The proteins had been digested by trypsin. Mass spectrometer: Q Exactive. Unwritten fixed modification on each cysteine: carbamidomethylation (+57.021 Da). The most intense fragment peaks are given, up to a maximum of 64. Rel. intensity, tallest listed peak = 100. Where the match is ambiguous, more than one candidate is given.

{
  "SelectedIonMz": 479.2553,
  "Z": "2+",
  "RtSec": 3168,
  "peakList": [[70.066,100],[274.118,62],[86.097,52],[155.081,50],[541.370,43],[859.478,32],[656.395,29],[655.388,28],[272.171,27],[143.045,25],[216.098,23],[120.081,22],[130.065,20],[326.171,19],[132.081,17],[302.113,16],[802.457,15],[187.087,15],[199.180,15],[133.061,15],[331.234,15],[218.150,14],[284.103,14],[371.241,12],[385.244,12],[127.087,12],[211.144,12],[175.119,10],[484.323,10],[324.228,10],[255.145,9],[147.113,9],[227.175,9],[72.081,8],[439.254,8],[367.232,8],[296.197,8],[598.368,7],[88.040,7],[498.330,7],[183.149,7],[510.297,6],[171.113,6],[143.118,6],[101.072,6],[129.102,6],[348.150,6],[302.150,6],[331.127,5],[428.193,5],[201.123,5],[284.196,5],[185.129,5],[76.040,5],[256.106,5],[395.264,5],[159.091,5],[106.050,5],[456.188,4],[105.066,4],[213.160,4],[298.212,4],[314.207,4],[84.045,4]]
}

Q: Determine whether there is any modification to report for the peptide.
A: No, none.

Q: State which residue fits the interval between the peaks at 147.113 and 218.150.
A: The two peaks differ by 71.037; this matches alanine (A), residue mass 71.037.

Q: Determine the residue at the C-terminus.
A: That is lysine (K).

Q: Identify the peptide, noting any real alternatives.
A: DWDPLLAK
Probability correct: 99%
Runners-up: -

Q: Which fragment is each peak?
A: 70.07 imm(P); 86.10 imm(L/I); 88.04 a(1); 129.10 y(1)-H2O; 147.11 y(1); 159.09 imm(W); 201.12 y(2)-NH3; 218.15 y(2); 274.12 a(2); 284.10 b(2)-H2O; 298.21 internal-LLA; 302.11 b(2); 314.21 y(3)-NH3; 324.23 internal-PLL; 326.17 internal-DPL; 331.23 y(3); 395.26 internal-PLLA; 439.25 internal-DPLL; 541.37 y(5); 656.40 y(6)

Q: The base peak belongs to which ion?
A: Ion: imm(P). m/z: 70.066. Corresponds to the immonium ion of proline.

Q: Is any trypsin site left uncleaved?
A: Count: 0.